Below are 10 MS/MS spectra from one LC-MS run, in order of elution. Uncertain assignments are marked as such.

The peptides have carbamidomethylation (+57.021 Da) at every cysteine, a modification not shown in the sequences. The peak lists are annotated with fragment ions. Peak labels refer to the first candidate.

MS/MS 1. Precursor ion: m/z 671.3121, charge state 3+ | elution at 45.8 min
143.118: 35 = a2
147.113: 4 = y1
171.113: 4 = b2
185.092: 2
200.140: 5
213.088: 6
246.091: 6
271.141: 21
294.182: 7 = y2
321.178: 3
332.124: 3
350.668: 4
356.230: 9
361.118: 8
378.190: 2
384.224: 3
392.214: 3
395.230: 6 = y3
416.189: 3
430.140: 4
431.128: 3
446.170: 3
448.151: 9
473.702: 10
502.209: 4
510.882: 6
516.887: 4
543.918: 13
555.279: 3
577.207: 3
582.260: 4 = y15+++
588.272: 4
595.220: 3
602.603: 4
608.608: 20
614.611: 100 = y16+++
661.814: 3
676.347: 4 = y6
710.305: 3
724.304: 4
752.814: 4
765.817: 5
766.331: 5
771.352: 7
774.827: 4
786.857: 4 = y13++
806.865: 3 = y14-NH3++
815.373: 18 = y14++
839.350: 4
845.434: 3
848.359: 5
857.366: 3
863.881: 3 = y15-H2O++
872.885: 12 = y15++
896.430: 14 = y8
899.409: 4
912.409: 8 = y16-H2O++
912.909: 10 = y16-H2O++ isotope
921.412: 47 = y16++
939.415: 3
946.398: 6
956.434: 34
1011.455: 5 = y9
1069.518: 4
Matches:
1. GIPDGHRHMN[Deamidated]GYGSHTFK [99%]
Mods: deamidation on N10

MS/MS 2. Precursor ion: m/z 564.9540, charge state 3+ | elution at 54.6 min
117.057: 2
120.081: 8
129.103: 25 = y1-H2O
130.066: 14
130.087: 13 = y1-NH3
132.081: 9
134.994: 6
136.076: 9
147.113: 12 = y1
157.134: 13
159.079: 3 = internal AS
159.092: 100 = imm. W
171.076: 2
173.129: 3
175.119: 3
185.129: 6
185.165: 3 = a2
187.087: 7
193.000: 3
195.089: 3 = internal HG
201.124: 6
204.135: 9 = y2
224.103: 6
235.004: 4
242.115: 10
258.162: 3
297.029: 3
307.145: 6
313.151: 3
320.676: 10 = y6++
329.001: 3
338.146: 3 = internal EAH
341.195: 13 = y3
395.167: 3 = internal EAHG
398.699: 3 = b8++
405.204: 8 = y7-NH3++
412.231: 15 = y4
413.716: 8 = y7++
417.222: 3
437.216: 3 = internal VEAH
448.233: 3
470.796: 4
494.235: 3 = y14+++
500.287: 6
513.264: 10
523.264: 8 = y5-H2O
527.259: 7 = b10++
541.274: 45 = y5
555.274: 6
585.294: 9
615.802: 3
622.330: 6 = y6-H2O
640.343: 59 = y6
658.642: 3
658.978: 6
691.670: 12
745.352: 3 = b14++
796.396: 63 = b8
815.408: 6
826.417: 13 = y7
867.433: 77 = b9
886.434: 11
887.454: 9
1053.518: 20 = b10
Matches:
1. IVRASN[Ammonia-loss]GDAWVEAHGK [65%]

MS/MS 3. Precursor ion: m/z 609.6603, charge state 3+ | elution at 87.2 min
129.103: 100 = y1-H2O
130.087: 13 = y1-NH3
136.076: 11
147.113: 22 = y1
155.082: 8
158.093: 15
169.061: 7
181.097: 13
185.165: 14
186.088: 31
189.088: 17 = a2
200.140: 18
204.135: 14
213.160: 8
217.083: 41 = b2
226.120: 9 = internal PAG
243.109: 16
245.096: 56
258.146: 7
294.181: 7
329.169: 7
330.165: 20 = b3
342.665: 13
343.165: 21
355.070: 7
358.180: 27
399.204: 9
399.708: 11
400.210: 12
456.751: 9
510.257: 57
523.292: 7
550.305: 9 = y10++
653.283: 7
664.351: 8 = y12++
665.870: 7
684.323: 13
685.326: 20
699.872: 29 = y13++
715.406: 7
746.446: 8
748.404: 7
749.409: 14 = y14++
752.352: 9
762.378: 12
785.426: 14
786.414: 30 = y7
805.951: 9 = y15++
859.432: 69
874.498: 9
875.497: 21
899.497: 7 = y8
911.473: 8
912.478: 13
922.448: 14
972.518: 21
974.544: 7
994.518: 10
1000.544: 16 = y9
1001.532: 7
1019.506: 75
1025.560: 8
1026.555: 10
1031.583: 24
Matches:
1. SELVANNVTLPAGEQ[Deamidated]RK [90%]
Mods: deamidation on Q15
Taxon: Mus musculus

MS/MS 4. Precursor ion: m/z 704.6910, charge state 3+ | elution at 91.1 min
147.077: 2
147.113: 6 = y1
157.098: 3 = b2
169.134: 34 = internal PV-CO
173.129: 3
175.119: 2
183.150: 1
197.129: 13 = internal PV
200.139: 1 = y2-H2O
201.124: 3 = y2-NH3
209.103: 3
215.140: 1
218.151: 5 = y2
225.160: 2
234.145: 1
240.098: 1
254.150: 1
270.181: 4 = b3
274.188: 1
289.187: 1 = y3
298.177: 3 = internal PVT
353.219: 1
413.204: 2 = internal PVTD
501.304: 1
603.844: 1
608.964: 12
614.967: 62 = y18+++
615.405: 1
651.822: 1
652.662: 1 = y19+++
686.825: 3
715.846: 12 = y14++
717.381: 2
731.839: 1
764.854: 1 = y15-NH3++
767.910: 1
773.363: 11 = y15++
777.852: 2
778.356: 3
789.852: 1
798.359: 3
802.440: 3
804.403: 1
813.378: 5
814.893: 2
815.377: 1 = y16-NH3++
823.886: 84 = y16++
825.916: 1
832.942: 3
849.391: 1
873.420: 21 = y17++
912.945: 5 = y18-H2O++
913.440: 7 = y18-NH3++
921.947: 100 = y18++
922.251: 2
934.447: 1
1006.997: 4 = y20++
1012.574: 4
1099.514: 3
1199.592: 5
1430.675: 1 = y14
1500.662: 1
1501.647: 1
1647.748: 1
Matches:
1. VGIPVTDEN[Ammonia-loss]GTRLGESTNAAK [65%]

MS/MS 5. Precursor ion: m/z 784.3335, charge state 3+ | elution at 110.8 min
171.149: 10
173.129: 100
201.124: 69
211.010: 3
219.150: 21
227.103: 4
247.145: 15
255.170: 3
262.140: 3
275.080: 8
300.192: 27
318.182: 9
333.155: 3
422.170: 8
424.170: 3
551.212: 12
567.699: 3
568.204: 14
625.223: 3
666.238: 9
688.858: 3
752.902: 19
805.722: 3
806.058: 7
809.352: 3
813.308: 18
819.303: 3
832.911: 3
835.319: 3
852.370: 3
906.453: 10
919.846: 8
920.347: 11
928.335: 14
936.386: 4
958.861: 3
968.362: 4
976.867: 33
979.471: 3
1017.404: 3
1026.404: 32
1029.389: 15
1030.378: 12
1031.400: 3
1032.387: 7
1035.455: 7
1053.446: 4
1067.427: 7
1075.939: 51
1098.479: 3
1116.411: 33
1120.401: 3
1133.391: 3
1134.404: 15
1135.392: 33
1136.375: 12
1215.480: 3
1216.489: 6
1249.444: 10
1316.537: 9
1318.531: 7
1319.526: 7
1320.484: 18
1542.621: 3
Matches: not identified

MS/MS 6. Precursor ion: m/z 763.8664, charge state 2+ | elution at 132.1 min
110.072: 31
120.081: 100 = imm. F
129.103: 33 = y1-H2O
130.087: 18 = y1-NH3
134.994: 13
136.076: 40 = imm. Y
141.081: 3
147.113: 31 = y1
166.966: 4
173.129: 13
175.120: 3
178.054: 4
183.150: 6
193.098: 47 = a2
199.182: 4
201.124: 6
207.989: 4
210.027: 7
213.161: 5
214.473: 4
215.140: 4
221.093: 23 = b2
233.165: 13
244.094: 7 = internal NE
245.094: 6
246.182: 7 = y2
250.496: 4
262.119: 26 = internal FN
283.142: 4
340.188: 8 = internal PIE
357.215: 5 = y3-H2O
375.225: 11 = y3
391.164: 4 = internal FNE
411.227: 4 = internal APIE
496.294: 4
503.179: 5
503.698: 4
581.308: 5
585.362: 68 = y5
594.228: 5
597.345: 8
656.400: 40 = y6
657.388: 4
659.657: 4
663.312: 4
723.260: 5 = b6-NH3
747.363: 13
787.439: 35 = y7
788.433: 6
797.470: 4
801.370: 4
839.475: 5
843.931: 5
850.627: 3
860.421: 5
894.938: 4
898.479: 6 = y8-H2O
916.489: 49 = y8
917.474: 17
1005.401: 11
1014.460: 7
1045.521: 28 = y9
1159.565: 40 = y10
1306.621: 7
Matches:
1. GYFNEEMAPIEVK [99%]
Mods: none
Taxon: Mus musculus

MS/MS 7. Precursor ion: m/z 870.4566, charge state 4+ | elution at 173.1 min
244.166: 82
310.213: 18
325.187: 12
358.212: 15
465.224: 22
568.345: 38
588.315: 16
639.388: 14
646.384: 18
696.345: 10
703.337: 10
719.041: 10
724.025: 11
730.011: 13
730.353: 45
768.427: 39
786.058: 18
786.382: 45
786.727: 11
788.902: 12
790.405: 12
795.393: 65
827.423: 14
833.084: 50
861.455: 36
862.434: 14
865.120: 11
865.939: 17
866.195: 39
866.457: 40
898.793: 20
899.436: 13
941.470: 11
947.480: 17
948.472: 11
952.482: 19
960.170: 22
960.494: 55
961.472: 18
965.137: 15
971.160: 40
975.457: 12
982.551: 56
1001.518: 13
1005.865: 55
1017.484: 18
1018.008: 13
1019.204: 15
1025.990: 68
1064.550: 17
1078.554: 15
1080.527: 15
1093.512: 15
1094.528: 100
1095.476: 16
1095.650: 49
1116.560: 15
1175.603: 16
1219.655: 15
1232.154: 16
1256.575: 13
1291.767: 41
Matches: unassigned

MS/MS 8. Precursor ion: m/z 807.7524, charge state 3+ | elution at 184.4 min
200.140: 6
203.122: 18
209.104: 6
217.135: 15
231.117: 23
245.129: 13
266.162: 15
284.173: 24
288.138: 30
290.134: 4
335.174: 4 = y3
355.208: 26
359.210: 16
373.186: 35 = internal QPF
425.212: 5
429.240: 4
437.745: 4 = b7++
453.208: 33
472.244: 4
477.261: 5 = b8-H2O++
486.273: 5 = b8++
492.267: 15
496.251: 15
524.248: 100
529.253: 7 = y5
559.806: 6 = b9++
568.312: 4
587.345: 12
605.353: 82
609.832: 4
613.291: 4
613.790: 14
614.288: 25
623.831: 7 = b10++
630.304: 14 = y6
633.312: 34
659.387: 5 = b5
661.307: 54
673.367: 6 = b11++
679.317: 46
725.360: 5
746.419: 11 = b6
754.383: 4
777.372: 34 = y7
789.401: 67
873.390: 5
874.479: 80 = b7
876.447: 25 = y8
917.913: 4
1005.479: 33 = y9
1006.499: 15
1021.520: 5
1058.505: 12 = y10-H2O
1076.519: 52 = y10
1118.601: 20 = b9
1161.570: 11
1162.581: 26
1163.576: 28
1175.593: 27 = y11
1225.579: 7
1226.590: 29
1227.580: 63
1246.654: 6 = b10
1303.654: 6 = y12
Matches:
1. IQ[Deamidated]RFLSQPFQVAEVFTGHMGK [95%]
Mods: deamidation on Q2
Taxon: Mus musculus

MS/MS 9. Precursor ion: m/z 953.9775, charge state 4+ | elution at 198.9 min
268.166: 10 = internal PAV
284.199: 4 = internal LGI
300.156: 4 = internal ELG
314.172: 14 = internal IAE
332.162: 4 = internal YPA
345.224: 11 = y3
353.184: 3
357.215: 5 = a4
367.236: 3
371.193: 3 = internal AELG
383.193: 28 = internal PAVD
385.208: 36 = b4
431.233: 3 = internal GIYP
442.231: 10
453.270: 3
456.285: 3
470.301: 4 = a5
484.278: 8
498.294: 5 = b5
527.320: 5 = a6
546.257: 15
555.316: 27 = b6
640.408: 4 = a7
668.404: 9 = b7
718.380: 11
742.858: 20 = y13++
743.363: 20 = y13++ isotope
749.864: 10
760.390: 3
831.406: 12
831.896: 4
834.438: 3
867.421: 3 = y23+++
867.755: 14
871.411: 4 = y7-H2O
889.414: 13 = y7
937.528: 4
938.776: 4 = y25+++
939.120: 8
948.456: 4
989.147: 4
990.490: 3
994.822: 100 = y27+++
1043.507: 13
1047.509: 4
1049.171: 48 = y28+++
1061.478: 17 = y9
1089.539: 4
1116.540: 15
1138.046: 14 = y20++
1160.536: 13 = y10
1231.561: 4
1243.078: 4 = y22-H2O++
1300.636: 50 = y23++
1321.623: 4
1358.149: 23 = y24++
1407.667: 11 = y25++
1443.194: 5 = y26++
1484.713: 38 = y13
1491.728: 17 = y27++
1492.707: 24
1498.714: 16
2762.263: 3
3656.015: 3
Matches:
1. AIAELGIYPAVDPLDSTSRIMDPNIVGN[Deamidated]EHYDVAR [90%]
Mods: deamidation on N28
Taxon: Mus musculus

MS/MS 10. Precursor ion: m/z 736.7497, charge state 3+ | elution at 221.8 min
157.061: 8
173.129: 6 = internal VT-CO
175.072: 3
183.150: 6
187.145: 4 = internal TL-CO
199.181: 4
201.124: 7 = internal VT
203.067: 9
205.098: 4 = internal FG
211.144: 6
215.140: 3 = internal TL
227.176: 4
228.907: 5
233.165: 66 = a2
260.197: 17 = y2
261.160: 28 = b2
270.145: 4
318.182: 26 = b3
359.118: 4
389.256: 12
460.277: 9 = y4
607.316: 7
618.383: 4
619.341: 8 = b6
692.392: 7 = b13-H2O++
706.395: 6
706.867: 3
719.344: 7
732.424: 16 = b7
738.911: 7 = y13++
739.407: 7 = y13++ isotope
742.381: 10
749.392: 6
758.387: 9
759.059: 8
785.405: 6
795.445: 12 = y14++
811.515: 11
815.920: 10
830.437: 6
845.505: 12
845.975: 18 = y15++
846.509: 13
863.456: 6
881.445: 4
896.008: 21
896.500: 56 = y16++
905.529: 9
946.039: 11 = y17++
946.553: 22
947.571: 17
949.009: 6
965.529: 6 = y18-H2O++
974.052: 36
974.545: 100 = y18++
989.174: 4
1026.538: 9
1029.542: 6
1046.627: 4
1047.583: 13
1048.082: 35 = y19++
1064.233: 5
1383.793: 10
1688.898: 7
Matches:
1. IFGVTTLDIVRAN[Deamidated]TFVAELK [75%]

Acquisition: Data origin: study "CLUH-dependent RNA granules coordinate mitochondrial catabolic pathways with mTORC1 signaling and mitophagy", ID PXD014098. organism=Mus musculus. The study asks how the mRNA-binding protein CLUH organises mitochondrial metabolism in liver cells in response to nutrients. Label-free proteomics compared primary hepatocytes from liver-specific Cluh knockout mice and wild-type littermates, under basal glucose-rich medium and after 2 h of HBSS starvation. The sample: material: primary hepatocytes; genotype: liver-specific Cluh knockout. The peptides result from digestion with trypsin. These are HCD spectra acquired on Q Exactive.